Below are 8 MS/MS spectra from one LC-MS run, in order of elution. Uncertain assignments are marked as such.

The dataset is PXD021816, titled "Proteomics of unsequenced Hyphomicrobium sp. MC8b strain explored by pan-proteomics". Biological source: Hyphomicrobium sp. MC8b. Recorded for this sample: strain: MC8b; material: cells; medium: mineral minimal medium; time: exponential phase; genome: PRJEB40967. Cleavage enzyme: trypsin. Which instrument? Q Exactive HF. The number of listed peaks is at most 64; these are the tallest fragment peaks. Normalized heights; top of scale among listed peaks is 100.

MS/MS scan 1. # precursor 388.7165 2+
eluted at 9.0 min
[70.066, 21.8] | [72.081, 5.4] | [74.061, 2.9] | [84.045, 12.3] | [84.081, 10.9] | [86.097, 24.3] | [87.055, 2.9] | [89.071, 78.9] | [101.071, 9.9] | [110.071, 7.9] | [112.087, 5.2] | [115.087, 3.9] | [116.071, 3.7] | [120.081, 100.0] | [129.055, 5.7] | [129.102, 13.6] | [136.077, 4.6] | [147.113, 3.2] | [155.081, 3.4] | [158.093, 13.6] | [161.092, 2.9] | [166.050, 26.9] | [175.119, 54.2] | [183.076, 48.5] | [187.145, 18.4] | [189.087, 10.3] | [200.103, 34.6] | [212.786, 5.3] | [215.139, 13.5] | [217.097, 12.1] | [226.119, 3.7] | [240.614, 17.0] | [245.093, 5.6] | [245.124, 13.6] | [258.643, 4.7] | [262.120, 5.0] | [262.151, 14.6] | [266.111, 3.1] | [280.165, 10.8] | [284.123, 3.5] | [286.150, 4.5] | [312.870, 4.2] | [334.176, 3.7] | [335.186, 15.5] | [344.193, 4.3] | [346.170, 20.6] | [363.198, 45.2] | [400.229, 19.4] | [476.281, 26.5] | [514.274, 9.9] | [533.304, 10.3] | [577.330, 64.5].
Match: AQTLTSR
Probability correct: 0.90
Matched peaks: imm(T) at 74.061, imm(Q-NH3) at 84.045, imm(L/I) at 86.097, imm(Q) at 101.071, imm(R-NH3) at 112.087, y1-NH3 at 158.093, int TS-CO at 161.092, y1 at 175.119, b2-NH3 at 183.076, int TL-CO at 187.145, int TS at 189.087, b2 at 200.103, int TL at 215.139, y2-NH3 at 245.124, y2 at 262.151, y5-H2O^2 at 280.165, b3-NH3 at 284.123, y6-H2O^2 at 344.193, y3-NH3 at 346.170, y3 at 363.198, y4 at 476.281, y5 at 577.330

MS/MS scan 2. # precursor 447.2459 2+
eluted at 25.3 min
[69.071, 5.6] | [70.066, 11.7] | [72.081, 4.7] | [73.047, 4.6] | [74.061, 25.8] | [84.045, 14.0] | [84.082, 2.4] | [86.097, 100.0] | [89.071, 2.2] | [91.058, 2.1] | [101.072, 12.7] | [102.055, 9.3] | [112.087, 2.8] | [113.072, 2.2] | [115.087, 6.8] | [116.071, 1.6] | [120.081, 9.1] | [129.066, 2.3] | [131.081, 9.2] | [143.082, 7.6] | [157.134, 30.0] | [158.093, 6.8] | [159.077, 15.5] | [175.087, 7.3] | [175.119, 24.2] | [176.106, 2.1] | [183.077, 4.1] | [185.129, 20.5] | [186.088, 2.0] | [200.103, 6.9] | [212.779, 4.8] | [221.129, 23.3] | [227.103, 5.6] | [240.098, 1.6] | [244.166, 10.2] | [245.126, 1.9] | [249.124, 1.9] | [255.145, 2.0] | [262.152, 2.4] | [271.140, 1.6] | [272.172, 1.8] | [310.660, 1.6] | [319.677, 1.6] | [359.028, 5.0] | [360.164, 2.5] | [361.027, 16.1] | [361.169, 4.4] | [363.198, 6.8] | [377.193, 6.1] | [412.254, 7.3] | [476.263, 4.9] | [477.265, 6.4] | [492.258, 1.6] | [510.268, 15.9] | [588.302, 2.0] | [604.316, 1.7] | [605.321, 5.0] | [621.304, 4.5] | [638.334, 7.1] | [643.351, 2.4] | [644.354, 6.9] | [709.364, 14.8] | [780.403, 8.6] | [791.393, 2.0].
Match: LAAAASAYR
Probability correct: 0.60
Lower-ranked matches: other - 0.40
Matched peaks: imm(L/I) at 86.097, imm(R-NH3) at 112.087, a2 at 157.134, y1-NH3 at 158.093, y1 at 175.119, b2 at 185.129, y6-H2O^2 at 310.660, y6-NH3 at 621.304, y6 at 638.334, y7 at 709.364, y8 at 780.403

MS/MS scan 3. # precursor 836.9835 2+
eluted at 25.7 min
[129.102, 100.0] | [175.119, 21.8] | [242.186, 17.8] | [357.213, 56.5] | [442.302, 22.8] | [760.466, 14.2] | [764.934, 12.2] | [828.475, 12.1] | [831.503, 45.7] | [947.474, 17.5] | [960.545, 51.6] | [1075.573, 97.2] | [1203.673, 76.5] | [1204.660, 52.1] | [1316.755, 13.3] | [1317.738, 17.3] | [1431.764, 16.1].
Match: not identified

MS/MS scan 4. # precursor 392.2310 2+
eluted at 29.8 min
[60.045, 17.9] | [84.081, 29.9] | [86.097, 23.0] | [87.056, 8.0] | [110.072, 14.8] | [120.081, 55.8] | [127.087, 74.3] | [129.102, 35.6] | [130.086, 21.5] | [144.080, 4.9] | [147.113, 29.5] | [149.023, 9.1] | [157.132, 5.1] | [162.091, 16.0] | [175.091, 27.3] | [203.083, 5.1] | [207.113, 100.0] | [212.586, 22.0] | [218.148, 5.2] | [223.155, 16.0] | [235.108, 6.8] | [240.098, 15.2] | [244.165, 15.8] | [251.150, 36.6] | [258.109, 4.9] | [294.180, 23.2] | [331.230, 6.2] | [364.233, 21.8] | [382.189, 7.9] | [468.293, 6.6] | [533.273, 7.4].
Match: unidentified

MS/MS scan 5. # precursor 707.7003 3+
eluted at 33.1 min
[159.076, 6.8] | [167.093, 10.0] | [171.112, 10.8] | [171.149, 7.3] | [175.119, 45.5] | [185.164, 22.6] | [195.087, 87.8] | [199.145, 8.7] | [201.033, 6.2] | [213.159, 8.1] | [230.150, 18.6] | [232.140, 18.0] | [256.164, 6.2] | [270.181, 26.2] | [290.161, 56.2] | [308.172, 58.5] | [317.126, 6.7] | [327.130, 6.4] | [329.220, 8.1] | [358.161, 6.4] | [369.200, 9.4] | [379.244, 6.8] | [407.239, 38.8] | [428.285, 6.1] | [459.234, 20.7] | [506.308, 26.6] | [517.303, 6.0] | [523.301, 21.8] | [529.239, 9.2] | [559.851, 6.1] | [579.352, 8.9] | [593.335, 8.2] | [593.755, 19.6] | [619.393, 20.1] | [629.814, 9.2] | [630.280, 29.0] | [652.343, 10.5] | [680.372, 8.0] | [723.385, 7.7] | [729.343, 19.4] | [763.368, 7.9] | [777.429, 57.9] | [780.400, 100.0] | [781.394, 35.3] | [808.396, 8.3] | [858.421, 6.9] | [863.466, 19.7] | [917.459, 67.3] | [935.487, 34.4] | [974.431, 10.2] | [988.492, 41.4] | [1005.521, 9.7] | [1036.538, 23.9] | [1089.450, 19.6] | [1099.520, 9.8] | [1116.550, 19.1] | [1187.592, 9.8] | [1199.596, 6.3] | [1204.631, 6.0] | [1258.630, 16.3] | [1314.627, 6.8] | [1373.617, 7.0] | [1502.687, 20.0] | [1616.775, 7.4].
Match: unknown

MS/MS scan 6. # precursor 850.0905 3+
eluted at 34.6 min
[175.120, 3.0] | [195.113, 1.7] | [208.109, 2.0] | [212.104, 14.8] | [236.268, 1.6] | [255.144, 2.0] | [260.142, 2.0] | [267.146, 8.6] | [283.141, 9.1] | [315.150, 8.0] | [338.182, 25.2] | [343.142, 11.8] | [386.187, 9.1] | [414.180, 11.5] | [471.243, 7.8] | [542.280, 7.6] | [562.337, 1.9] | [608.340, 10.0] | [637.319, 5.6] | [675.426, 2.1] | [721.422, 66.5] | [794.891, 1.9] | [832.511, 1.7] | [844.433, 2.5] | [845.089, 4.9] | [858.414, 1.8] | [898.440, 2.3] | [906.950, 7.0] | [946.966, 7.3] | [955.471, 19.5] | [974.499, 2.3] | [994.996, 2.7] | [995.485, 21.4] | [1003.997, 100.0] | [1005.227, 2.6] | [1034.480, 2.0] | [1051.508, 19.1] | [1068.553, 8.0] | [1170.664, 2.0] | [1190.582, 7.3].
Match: no confident match

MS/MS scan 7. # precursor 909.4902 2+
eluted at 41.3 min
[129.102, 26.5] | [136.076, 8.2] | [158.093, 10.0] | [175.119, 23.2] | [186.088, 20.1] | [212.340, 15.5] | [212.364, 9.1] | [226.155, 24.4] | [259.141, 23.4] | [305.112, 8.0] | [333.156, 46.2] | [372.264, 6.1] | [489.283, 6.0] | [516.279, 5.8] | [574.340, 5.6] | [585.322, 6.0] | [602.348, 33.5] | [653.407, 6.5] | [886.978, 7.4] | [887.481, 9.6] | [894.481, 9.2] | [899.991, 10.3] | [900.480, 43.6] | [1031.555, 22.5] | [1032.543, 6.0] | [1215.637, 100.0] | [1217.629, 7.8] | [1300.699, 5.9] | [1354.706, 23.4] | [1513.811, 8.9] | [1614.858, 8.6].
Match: unassigned

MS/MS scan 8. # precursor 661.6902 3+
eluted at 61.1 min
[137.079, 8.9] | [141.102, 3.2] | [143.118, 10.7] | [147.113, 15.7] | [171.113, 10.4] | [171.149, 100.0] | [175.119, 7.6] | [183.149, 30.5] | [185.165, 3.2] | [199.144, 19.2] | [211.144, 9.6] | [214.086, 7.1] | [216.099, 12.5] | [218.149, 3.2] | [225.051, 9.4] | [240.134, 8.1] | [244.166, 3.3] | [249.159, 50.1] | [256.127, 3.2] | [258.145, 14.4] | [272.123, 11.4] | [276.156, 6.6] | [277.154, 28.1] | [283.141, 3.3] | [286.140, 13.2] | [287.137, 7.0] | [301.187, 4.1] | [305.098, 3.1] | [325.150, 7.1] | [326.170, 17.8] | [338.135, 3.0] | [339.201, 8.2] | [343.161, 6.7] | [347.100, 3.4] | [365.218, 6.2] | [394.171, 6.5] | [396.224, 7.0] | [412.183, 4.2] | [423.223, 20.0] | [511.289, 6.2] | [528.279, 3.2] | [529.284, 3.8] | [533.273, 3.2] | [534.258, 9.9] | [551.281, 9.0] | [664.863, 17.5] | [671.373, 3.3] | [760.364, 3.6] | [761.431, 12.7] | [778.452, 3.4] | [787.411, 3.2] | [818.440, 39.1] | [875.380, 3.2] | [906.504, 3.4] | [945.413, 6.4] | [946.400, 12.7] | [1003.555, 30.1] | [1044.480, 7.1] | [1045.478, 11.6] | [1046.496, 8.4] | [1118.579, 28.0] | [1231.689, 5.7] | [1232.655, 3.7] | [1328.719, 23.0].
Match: unknown